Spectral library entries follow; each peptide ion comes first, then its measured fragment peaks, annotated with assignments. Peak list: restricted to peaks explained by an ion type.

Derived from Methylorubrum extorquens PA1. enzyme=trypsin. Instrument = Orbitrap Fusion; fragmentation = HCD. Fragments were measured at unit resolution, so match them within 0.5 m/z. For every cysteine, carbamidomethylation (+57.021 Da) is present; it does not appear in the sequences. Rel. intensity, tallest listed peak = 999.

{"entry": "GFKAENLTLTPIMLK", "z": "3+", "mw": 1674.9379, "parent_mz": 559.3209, "productMz": [120.03, 129.07, 147.15, 177.11, 260.29, 301.34, 381.06, 391.32, 408.67, 431.41, 533.29, 553.59, 601.49, 602.50, 630.44, 647.51, 648.46, 702.57, 703.43, 760.47, 815.72, 816.69, 916.79, 917.63], "relInt": [309, 521, 235, 360, 167, 712, 109, 572, 190, 175, 139, 208, 999, 257, 221, 418, 193, 960, 216, 270, 606, 207, 242, 129], "label": ["immonium F", "y1-H2O", "y1", "a2", "y2", "y5^2+", "b7^2+", "y3", "y7^2+", "b8^2+", "b5", "precursor-H2O^3+", "y5", "y5 M+1", "b6-NH3", "b6", "b6 M+1", "y6", "y6 M+1", "b7", "y7", "y7 M+1", "y8", "y8 M+1"]}
Match confidence: 99%

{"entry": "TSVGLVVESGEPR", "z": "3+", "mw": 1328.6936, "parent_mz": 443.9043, "productMz": [175.11, 189.12, 255.24, 279.18, 288.18, 328.84, 393.36, 458.38, 557.42, 558.40, 571.54, 656.49, 657.49], "relInt": [244, 64, 114, 102, 68, 114, 68, 282, 999, 292, 61, 743, 317], "label": ["y1", "b2", "y2-NH3", "b6^2+", "b3", "b7^2+ or y6-H2O^2+", "b8^2+", "b5 or y4", "b6", "b6 M+1", "y11^2+", "b7", "b7 M+1"]}
Match confidence: 90%

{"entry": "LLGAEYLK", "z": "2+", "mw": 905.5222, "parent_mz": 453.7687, "productMz": [129.11, 136.06, 147.08, 199.18, 227.07, 242.27, 260.24, 284.24, 423.36, 424.18, 534.41, 552.37, 680.50, 681.50, 793.47], "relInt": [242, 244, 136, 999, 194, 50, 95, 59, 142, 50, 64, 57, 862, 246, 219], "label": ["y1-H2O", "immonium Y", "y1", "a2", "b2", "y2-H2O", "y2", "b3", "y3", "y3 M+1", "y4-H2O", "y4", "y6", "y6 M+1", "y7"]}
Match confidence: 99%

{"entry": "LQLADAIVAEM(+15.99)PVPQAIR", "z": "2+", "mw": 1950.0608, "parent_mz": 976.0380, "productMz": [175.09, 242.21, 355.42, 359.32, 426.39, 584.54, 585.44, 594.45, 595.58, 612.56, 725.56, 780.72, 781.62, 824.70, 927.71, 1025.00, 1056.89, 1127.77, 1226.77], "relInt": [158, 425, 224, 84, 131, 999, 169, 78, 140, 149, 213, 499, 188, 72, 168, 79, 146, 236, 191], "label": ["y1", "b2", "b3", "y3", "b4", "y5", "y5 M+1", "b6-H2O", "b6-NH3", "b6", "b7", "y7", "y7 M+1", "b8", "y8", "b10", "y9", "y10", "y11"]}
Match confidence: 99%

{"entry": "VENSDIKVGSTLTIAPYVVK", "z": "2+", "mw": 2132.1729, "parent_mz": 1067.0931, "productMz": [129.13, 343.35, 605.46, 676.59, 738.60, 795.30, 852.58, 857.55, 885.59, 953.30, 1058.16, 1248.85, 1347.89, 1475.88, 1529.04, 1530.12], "relInt": [220, 301, 999, 698, 352, 549, 441, 281, 827, 364, 862, 804, 406, 555, 444, 381], "label": ["y1-H2O", "b3", "y5", "y6", "y14^2+", "y15^2+", "y16^2+", "a8", "b8", "y18^2+", "precursor-H2O^2+", "y12", "y13", "y14", "b15", "b15 M+1"]}
Match confidence: 99%